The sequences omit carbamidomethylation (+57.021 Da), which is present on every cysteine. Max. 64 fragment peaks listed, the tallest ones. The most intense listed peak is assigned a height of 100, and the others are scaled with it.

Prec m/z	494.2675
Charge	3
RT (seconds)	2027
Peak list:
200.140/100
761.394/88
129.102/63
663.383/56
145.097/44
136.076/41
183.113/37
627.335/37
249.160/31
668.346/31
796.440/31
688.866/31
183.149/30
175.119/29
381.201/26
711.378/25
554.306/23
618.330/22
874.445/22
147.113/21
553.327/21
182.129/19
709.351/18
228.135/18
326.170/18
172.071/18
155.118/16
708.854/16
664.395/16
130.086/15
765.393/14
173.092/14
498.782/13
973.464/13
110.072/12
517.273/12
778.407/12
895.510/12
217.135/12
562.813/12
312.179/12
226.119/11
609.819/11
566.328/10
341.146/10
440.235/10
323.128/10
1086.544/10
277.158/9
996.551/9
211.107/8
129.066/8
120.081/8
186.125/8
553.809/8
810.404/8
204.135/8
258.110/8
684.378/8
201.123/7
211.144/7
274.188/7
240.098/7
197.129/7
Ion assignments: [(175.119, "y1 +R"), (312.179, "y2 +H"), (440.235, "y3 +Q"), (553.327, "y4 +L"), (668.346, "y5 +D"), (796.440, "y6 +K"), (895.510, "y7 +V"), (996.551, "y8 +T"), (498.782, "y8++"), (562.813, "y9++ +Q"), (627.335, "y10++ +E"), (228.135, "b2 +NL"), (326.170, "y5-NH3++"), (553.809, "y9-H2O++"), (554.306, "y9-NH3++"), (618.330, "y10-H2O++"), (211.107, "b2-NH3"), (200.140, "a2"), (110.072, "imm(H)")]
Potential peptides: {"NLEQTVKDLQHR": 0.99}
PTMs: none; Theoretical neutral mass: 1479.7794 Da; Share of listed intensity explained: 33%; Precursor neutral mass: 1479.781 Da

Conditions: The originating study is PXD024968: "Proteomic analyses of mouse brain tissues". The origin of the sample is Mus musculus. Protease: trypsin. Setup: Q Exactive HF, HCD.